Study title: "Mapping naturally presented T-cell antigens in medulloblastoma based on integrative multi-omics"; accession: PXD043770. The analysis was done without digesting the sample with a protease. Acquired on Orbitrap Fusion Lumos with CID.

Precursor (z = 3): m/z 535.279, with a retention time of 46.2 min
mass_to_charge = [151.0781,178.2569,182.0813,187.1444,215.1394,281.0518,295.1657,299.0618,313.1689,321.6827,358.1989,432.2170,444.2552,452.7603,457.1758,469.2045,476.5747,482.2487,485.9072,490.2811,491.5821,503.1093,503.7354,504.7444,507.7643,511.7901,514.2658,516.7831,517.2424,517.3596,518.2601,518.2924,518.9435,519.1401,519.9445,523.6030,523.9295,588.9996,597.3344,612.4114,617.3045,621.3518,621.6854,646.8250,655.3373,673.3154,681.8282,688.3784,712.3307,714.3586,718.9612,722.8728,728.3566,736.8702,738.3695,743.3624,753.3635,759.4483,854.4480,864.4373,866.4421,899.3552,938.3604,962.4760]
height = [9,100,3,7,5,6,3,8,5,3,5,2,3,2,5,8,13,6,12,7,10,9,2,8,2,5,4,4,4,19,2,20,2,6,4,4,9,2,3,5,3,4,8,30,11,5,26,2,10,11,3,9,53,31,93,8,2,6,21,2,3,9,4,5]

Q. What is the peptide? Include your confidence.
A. KLERDFSRYNYL
Reliability: 99%

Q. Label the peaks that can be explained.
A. 295.1657 is y2 | 962.4760 is y7 | 617.3045 is y9++ | 681.8282 is y10++ | 738.3695 is y11++ | 321.6827 is b5++ | 516.7831 is b8++ | 655.3373 is b10++ | 736.8702 is b11++ | 673.3154 is y10-NH3++ | 313.1689 is b5-NH3++ | 646.8250 is b10-NH3++ | 728.3566 is b11-NH3++ | 514.2658 is internal LERD
Likely co-fragmented peptide: TIGKVLM[Oxidation]QY/2 at m/z 534.79, with 182.0813 is y1 | 215.1394 is b2 | 457.1758 is y3 | 612.4114 is b6 | 759.4483 is b7 | 854.4480 is y7